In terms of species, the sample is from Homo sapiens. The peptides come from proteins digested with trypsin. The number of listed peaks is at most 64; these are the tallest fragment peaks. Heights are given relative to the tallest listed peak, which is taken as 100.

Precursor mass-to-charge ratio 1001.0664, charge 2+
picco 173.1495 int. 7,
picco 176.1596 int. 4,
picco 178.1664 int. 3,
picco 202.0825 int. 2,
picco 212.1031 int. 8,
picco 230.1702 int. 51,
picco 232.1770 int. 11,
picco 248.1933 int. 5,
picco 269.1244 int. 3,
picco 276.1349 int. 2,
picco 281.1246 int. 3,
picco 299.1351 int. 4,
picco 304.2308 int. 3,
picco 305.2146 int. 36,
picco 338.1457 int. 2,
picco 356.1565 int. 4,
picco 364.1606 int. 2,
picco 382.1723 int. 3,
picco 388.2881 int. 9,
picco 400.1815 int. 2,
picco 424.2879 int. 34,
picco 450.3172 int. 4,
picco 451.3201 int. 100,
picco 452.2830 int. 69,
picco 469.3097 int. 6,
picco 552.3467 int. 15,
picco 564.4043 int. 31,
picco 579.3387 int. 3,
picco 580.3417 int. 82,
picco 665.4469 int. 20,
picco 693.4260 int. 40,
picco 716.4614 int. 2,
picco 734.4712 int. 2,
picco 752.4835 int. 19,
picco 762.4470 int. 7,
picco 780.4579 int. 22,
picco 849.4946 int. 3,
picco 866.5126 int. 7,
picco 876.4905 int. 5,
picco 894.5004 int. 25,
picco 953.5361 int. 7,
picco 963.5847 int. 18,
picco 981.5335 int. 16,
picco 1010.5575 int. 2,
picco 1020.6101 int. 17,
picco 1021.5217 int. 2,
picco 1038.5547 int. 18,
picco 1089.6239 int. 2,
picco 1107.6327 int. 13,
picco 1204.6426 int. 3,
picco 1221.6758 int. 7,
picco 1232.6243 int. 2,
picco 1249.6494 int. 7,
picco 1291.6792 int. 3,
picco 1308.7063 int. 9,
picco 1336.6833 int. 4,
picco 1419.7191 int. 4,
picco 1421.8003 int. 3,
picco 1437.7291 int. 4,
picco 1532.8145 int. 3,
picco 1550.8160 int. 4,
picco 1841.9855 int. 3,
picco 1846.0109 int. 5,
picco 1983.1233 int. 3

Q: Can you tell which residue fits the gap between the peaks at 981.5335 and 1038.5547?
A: Here the gap is 57.0212, a match for glycine (G) with its residue mass of 57.0215.

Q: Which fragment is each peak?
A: y1 +K[TMTpro] (451.3201) | y2 +I (564.4043) | y3 +T (665.4469) | y4 +S (752.4835) | y6 +PN (963.5847) | y7 +G (1020.6101) | y8 +S (1107.6327) | y9 +N (1221.6758) | y10 +S (1308.7063) | y11 +L (1421.8003) | b1 +[TMTpro]-F (452.2830) | b2 +Q (580.3417) | b3 +L (693.4260) | b4 +S (780.4579) | b5 +N (894.5004) | b6 +S (981.5335) | b7 +G (1038.5547) | b9 +PN (1249.6494) | b10 +S (1336.6833) | b11 +T (1437.7291) | b12 +I (1550.8160) | y4-18 (734.4712) | y5-17 (849.4946) | y8-18 (1089.6239) | y9-17 (1204.6426) | y10-17 (1291.6792) | b4-18 (762.4470) | b5-18 (876.4905) | b7-17 (1021.5217) | b9-17 (1232.6243) | b11-18 (1419.7191) | b12-18 (1532.8145) | a1 (424.2879) | a2 (552.3467) | a6 (953.5361) | a7 (1010.5575) | SN internal (202.0825) | PN internal (212.1031) | GPN internal (269.1244) | PNS-18 internal (281.1246) | PNS internal (299.1351) | NSGP internal (356.1565) | PNST internal (400.1815) | cleaved tag (305.2146)

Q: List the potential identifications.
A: [TMTpro]-FQLSNSGPNSTIK[TMTpro]
Match probability: 0.99

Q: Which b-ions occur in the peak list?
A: b1, b2, b3, b4, b5, b6, b7, b9, b10, b11 and b12.

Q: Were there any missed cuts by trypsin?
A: No, none.